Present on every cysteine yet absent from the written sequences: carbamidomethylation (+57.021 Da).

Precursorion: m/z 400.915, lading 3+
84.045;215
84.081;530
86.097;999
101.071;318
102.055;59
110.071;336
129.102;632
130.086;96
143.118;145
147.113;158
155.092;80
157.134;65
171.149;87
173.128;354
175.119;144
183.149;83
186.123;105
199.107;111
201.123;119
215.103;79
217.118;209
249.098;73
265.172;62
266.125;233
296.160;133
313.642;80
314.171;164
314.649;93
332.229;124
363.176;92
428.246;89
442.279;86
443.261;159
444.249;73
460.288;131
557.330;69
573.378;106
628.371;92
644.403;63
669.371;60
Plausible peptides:
  TVKDIALQGKK: 0.99
Matched intensity: 64%; Bonds covered: 7 of 10; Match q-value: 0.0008; Organism: Pseudoramibacter alactolyticus; Measured neutral mass: 1199.723 Da
Assigned peaks: 84.045 (immonium Q-NH3); 84.081 (immonium K-NH3); 86.097 (immonium L/I); 101.071 (immonium Q); 129.102 (y1-H2O+); 130.086 (y1-NH3+); 147.113 (y1+); 173.128 (a2+); 201.123 (b2+); 332.229 (y3+); 428.246 (y8-NH3++); 442.279 (y4-H2O+); 443.261 (y4-NH3+); 444.249 (b4+); 460.288 (y4+); 557.330 (b5+); 573.378 (y5+); 628.371 (b6+); 644.403 (y6+)

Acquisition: Species listed for the study: Anaerostipes caccae and Pseudoramibacter alactolyticus. Sample conditions: material: cells; time: mid-exponential phase. Digestion enzyme: trypsin. The instrument in this experiment was Q Exactive; ions were fragmented by HCD.